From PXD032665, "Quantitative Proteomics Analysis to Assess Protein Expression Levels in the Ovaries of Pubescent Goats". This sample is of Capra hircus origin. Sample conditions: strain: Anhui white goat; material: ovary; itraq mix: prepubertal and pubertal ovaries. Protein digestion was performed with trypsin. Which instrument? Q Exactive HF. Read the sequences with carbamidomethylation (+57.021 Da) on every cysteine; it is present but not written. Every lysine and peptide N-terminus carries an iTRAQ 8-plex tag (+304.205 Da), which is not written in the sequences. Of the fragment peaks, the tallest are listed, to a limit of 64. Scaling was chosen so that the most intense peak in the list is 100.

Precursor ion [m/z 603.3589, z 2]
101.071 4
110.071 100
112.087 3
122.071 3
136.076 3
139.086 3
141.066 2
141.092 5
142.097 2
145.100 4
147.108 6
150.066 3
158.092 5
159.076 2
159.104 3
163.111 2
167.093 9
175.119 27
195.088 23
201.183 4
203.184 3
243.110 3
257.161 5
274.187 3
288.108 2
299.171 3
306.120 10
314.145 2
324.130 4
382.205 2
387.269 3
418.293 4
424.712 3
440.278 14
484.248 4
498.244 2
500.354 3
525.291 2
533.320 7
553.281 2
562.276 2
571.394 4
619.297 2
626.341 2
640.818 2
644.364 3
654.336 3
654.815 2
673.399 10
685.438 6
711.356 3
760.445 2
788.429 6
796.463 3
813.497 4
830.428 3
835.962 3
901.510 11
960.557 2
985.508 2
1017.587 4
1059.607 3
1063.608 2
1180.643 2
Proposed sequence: LDVQLASR (70%); alternatively something unlisted (30%)
Precursor neutral mass: 1204.703 Da
Matched peaks: [(101.07, "Imm-Q"), (112.09, "Imm-R-NH3"), (158.09, "y1-NH3"), (175.12, "y1"), (418.29, "b1"), (533.32, "b2"), (673.40, "y6"), (760.45, "b4"), (788.43, "y7")]
Probably co-isolated: HGEYGFQNALIVR (3+, m/z 603.32): y2 274.19, y3 387.27, y4 500.35, y5 571.39, y6 685.44, y8 960.56, y9 1017.59, y10 1180.64